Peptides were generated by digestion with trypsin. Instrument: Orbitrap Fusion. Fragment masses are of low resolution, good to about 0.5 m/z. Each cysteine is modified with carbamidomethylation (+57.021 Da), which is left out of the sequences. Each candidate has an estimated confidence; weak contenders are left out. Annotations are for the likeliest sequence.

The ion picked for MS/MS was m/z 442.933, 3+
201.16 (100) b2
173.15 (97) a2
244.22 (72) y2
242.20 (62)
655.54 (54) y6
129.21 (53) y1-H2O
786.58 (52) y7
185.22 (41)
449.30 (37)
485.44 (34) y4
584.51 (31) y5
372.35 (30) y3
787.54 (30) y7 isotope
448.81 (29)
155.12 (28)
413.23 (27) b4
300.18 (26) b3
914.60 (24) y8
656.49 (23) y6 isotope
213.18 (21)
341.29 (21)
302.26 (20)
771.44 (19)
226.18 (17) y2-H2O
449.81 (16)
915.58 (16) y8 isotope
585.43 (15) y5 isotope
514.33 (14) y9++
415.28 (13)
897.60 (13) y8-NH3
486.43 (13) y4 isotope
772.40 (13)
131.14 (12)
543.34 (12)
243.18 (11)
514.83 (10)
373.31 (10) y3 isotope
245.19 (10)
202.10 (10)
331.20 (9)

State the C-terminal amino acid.
It is lysine (K).

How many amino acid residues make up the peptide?
12 amino acid residues.

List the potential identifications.
AEVLQMAVLKPK - very high, 99%

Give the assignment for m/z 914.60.
The ion at m/z 914.60 is y8, corresponding to the last 8 residues (QMAVLKPK), charge 1+.

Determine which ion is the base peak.
It is b2 at m/z 201.16: the first 2 residues (AE), charge 1+.